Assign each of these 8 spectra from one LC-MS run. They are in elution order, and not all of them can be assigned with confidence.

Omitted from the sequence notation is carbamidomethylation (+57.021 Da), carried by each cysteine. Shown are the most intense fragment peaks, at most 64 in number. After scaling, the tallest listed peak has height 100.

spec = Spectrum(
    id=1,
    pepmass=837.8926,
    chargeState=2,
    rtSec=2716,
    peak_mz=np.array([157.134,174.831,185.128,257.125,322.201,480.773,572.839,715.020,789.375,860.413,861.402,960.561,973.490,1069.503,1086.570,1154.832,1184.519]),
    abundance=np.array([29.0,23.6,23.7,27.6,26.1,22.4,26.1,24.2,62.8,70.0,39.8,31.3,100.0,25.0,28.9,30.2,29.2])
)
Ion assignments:
y(7)	789.375
y(8)	860.413
y(9)	973.490
y(10)	1086.570
b(3)	257.125
int. LA-CO	157.134
int. LA	185.128
Proposed peptides:
#1 GAQN[Deamidated]GCILAGEDNVQK (confidence 0.90)

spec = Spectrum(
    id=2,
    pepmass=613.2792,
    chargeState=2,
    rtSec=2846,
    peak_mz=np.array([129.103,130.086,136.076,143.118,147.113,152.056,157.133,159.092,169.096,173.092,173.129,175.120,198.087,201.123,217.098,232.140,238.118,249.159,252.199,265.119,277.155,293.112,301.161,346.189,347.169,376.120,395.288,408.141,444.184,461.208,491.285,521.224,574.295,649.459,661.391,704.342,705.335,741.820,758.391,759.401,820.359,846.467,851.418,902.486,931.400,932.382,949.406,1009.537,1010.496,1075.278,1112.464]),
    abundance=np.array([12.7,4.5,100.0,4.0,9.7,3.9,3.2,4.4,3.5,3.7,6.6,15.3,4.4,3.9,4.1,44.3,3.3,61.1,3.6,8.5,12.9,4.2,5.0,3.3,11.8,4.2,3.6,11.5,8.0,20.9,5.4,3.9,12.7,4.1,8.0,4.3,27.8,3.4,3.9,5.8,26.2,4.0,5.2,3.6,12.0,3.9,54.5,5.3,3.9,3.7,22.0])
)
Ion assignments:
y(1)	175.120
y(2)	232.140
y(3)	347.169
y(4)	461.208
y(5)	574.295
y(6)	705.335
y(7)	820.359
y(8)	949.406
y(9)	1112.464
b(2)	277.155
b(4)	521.224
y(4)-NH3	444.184
y(8)-H2O	931.400
y(8)-NH3	932.382
a(2)	249.159
int. YE-CO	265.119
int. YE	293.112
int. EDM	376.120
int. YED	408.141
immonium Y	136.076
Proposed peptides:
#1 IYEDMINN[Deamidated]GR (confidence 0.99)

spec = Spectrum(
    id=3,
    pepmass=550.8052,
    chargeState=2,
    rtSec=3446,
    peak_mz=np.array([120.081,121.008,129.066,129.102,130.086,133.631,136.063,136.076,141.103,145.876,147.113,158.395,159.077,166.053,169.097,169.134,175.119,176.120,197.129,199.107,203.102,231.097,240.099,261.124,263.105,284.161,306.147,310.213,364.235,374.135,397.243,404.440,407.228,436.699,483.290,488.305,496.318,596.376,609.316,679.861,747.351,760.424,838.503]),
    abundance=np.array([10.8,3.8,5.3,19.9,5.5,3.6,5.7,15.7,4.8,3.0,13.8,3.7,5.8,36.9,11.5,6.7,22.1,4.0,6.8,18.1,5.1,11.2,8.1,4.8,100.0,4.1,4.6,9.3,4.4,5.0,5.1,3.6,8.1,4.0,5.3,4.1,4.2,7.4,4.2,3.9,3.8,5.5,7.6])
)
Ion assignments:
y(1)	166.053
y(2)	263.105
b(5)	483.290
b(6)	596.376
b(8)	838.503
y(2)-CH4SO	199.107
y(3)-H2O	374.135
int. SPV	284.161
int. PVL	310.213
int. SPVL	397.243
Proposed peptides:
#1 KASPVLLEPM[Oxidation] (confidence 0.65)

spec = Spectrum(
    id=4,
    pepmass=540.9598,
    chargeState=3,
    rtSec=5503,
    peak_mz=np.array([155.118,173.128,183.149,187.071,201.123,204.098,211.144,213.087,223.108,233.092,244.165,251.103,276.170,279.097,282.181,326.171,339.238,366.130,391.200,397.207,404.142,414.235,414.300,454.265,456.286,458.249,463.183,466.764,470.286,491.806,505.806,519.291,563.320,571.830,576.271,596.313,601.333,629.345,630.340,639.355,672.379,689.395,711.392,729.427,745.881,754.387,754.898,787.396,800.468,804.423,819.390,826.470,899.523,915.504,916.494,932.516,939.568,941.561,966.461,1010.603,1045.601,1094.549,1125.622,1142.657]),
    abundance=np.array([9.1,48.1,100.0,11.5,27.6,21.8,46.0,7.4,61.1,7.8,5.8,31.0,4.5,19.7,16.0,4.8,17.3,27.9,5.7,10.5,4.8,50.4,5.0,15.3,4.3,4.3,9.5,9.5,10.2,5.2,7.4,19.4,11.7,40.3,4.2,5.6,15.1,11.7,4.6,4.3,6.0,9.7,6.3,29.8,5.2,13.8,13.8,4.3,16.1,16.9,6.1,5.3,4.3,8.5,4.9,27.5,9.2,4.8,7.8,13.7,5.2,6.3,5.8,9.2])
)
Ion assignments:
y(2)	204.098
y(4)	414.235
y(6)	689.395
y(7)	804.423
y(8)	932.516
y(8) 2+	466.764
y(9)	1045.601
y(10)	1142.657
y(10) 2+	571.830
y(11) 2+	629.345
y(13) 2+	754.387
b(2)	201.123
b(5)	576.271
y(2)-NH3	187.071
y(4)-NH3	397.207
y(6)-NH3	672.379
y(7)-NH3	787.396
y(8)-NH3 2+	458.249
y(10)-NH3	1125.622
y(10)-NH3 2+	563.320
y(13)-NH3 2+	745.881
a(2)	173.128
int. PIA	282.181
int. DPI	326.171
int. PIK	339.238
int. SYD	366.130
int. KDF	391.200
int. DPIK	454.265
int. SYDP	463.183
int. KDFK	519.291
int. PIKDF	601.333
int. PIKDFK	729.427
Proposed peptides:
#1 LSYDPIKDFKPIAN (confidence 0.99)

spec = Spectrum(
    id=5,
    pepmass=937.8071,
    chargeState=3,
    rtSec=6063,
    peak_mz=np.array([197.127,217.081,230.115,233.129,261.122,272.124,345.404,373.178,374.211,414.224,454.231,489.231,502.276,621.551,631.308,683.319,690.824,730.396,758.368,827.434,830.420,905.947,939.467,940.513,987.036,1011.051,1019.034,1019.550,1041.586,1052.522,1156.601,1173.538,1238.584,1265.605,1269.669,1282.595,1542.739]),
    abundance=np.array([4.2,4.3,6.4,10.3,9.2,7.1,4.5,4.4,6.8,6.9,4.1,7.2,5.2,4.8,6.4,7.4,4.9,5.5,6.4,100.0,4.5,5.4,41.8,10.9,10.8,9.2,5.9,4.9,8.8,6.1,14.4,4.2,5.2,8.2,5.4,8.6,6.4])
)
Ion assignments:
y(3)	374.211
y(4)	502.276
y(5)	631.308
y(6)	730.396
y(7)	827.434
y(7) 2+	414.224
y(8)	940.513
y(9)	1041.586
b(3)	272.124
b(10)	1052.522
b(12)	1282.595
b(14)	1542.739
b(5)-H2O	454.231
b(12)-NH3	1265.605
int. PV	197.127
int. TQ	230.115
int. PY-CO	233.129
int. PY	261.122
int. PFHAET	683.319
Proposed peptides:
#1 VN[Deamidated]GVTQPFHAETPYINTIPVEQQAR via the M+1 peak (confidence 0.75)
#2 VNGVTQPFHAETPYIN[Deamidated]TIPVEQQAR via the M+1 peak (confidence 0.15)

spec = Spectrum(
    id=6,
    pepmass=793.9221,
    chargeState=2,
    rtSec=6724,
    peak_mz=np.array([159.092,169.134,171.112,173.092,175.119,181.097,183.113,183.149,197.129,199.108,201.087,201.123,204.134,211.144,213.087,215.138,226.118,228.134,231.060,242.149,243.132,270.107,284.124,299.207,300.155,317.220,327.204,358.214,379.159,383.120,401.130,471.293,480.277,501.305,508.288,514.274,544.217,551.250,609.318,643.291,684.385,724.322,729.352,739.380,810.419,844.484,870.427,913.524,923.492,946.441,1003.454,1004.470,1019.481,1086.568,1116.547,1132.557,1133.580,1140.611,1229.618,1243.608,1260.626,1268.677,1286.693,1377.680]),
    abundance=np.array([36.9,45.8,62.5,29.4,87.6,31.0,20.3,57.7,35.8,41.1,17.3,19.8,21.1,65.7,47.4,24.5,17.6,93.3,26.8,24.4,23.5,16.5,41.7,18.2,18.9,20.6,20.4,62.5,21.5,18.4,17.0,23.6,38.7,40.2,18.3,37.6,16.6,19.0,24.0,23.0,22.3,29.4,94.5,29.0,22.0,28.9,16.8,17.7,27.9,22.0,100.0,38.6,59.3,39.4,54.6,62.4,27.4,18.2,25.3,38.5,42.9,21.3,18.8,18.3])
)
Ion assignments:
y(3)	317.220
y(4)	480.277
y(6)	739.380
y(7)	810.419
y(8)	923.492
y(9)	1086.568
y(11)	1286.693
b(2)	199.108
b(3)	300.155
y(3)-H2O	299.207
y(11)-H2O	1268.677
b(2)-H2O	181.097
a(2)	171.112
Proposed peptides:
#1 TPTSLYLAMQYGLK via the M+1 peak (confidence 0.95)
Probable co-eluting peptide: PLFLIGGPYDGNPAR/2 at m/z 793.92, with y(1) 175.119, b(2) 211.144, b(3) 358.214, b(4) 471.293, y(5) 514.274, y(9) 946.441, y(10) 1003.454, y(11) 1116.547

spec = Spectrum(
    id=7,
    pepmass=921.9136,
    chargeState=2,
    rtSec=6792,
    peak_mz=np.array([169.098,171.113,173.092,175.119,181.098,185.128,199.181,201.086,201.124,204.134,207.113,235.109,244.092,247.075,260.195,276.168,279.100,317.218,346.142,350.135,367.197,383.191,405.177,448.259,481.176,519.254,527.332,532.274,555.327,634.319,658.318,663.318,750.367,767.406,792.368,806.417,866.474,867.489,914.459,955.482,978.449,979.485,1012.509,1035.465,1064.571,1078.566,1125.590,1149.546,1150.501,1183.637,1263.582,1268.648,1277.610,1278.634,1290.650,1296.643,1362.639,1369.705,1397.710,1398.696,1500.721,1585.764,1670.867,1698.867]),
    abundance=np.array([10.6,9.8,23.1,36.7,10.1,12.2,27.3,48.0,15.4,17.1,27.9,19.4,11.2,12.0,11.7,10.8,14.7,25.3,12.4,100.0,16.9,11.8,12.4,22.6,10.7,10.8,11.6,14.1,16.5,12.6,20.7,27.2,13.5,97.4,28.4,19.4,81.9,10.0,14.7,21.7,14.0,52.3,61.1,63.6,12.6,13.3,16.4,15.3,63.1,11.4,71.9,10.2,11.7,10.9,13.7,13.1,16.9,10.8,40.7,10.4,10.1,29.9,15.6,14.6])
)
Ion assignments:
y(1)	175.119
y(6)	532.274
y(7)	663.318
y(8)	792.368
y(9)	978.449
y(10)	1035.465
y(11)	1150.501
y(12)	1263.582
y(13)	1362.639
b(2)	235.109
b(3)	350.135
b(4)	481.176
a(2)	207.113
int. DMV	346.142
Proposed peptides:
#1 AYDMVLN[Deamidated]GWEMGGGSVR (confidence 0.99)

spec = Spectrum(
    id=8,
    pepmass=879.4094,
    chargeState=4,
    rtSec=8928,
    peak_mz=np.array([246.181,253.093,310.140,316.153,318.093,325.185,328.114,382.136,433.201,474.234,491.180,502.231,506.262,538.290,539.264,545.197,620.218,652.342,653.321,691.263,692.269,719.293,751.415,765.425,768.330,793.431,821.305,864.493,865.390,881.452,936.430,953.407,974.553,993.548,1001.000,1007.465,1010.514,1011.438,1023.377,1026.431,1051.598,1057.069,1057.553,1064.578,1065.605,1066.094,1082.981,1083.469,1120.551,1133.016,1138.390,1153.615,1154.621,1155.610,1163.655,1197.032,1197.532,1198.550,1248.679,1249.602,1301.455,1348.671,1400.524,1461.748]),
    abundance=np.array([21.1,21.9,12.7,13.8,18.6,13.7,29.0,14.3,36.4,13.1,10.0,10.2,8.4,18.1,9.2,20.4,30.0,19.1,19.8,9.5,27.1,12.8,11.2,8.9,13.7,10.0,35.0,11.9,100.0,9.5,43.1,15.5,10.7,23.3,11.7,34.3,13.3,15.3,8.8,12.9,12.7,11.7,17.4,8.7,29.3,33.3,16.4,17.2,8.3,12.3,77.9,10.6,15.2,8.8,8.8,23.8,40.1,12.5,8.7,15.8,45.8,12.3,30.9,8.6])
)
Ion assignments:
y(2)	246.181
y(4)	538.290
y(5)	653.321
y(6)	768.330
y(7)	865.390
y(7) 2+	433.201
y(8)	936.430
y(9)	1007.465
y(10)	1120.551
y(11)	1249.602
y(12)	1348.671
y(13)	1461.748
b(2)	253.093
b(3)	382.136
b(4)	545.197
b(5)	692.269
b(6)	821.305
b(8)	1023.377
b(9)	1138.390
b(10)	1301.455
b(11)	1400.524
b(18) 2+	1026.431
b(19) 2+	1082.981
b(21) 2+	1197.032
int. SDD	318.093
int. PDD	328.114
int. PDDY	491.180
int. PDDYE	620.218
int. PDDYEV	719.293
b(21) 2+ M+1	1197.532
Proposed peptides:
#1 HDEYFESDDYVLSSAVGHLVEIAAPDDYEVK via the M+2 peak (confidence 0.99)

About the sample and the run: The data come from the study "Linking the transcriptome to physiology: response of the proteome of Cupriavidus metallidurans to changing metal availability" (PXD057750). The material is from Cupriavidus metallidurans CH34. Ultrasonication, ultracentrifugation into soluble and membrane fractions, SP3 digestion with trypsin/Lys-C, C18 cleanup; 180 min nanoLC gradient, Orbitrap Exploris 480 with FAIMS, label-free. The sample: medium: Tris-buffered mineral salt medium with sodium gluconate. The proteins underwent trypsin digestion. The instrument in this experiment was Orbitrap Exploris 480; ions were fragmented by HCD.